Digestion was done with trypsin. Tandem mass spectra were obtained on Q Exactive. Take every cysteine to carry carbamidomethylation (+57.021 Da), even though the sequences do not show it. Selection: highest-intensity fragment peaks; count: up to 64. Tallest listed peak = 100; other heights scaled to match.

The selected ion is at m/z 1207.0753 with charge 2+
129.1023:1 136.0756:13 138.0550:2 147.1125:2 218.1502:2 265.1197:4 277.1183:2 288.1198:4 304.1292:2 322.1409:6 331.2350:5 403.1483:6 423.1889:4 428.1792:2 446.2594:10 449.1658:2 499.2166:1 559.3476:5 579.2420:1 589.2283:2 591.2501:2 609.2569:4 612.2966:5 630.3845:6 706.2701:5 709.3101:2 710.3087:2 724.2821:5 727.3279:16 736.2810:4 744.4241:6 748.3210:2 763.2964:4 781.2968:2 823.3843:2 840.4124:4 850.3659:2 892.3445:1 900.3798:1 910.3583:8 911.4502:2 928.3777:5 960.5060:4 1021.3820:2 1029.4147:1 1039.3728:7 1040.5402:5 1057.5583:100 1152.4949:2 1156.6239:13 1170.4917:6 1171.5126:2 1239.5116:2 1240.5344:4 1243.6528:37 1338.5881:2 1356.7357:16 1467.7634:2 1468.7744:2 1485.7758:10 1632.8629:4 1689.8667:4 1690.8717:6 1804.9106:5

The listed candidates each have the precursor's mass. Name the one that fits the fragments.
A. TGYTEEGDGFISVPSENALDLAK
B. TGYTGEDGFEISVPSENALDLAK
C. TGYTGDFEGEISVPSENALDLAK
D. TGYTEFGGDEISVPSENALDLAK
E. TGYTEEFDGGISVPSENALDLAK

The peptide is TGYTGEDGFEISVPSENALDLAK (B). Matched b and y ions per candidate: 16 for A, 23 for B, 17 for C, 17 for D and 15 for E.

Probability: 99%
Fragment assignments:
- 1057.56: y10
- 1243.65: y12
- 1356.74: y13
- 1156.62: y11
- 136.08: imm(Y)
- 1485.78: y14
- 446.26: y4
- 910.36: b9-H2O
- 1170.49: b11
- 322.14: b3
- 403.15: int(TGED)
- 744.42: y7
- 1690.87: y16 M+1
- 630.38: y6
- 559.35: y5
- 724.28: b7
- 706.27: b7-H2O
- 612.30: int(PSENAL)
- 1040.54: y10-NH3
- 928.38: b9
- 1804.91: y17
- 331.24: y3
- 265.12: int(YT)
- 1689.87: y16
- 609.26: b6
- 960.51: y9
- 763.30: b8-H2O
- 1632.86: y15
- 423.19: b4
- 288.12: int(TGE)
- 1152.49: b11-H2O
- 304.13: b3-H2O
- 147.11: y1
- 1239.51: b12-H2O
- 449.17: int(EDGF)
- 218.15: y2
- 1338.59: b13-H2O
- 781.30: b8
- 277.12: int(FE)
- 1468.77: y14-NH3
- 428.18: int(PSEN)
- 591.25: b6-H2O
- 1467.76: y14-H2O
- 129.10: y1-H2O
- 499.22: int(PSENA)
- 900.38: a9